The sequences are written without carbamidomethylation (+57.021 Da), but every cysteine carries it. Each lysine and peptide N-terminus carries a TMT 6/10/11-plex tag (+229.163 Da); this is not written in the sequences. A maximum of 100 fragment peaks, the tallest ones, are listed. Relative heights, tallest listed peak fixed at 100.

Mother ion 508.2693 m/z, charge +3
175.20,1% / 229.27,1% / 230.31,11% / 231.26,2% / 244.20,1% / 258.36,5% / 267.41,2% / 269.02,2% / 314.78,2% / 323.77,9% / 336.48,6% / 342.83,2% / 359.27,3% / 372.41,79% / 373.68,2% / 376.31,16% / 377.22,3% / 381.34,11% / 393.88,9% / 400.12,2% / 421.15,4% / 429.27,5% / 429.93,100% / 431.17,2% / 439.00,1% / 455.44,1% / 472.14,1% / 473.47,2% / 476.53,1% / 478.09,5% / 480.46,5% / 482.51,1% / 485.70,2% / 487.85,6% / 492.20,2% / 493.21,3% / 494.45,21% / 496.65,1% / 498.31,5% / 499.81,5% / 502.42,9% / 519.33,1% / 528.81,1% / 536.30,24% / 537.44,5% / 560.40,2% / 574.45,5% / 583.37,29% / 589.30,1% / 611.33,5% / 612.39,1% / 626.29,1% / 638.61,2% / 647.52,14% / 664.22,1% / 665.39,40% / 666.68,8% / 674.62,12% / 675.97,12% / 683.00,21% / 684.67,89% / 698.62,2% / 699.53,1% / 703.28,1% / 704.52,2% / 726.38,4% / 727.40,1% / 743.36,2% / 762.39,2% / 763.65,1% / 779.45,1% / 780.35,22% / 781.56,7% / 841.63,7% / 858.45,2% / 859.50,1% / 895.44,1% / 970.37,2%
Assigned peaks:
* 376.31 = y1 +K
* 536.30 = y2 +C
* 665.39 = y3 +E
* 780.35 = y4 +D
* 258.36 = b2^2+ +ER
* 372.41 = b4^2+ +LD
* 858.45 = b5 +D
* 429.93 = b5^2+
* 494.45 = b6^2+ +E
* 762.39 = y4-18
* 498.31 = b2-17
* 611.33 = b3-17
* 726.38 = b4-17
* 502.42 = prec-18^3+
* 377.22 = y1 isotope
* 537.44 = y2 isotope
* 612.39 = b3-17 isotope
* 727.40 = b4-17 isotope
* 859.50 = b5 isotope
Proposed sequence: ERLDDECK, 0.99
Modified residues: only the fixed ones | Calculated mass: 1521.7863 Da | Intensity explained: 51% | Source protein: 40S ribosomal protein S9-2 (PAPYR_5108, A0ABQ8UIJ8) | Location: 19-26 | Species: Paratrimastix pyriformis | Measured neutral mass: 1521.786 Da | Order taken from the database: E1-R2, L3-D4

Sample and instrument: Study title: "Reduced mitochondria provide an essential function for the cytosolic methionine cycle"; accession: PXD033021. Species sampled: Paratrimastix pyriformis. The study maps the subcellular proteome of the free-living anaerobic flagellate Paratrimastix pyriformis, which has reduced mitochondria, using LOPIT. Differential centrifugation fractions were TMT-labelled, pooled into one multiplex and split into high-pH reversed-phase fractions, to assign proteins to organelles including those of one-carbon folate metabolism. The sample: material: cells; tmt channels: differential centrifugation subcellular fractions (LOPIT). Proteins were digested with trypsin. Acquisition: CID on Orbitrap Fusion. Expect fragment mass errors of up to 0.5 m/z.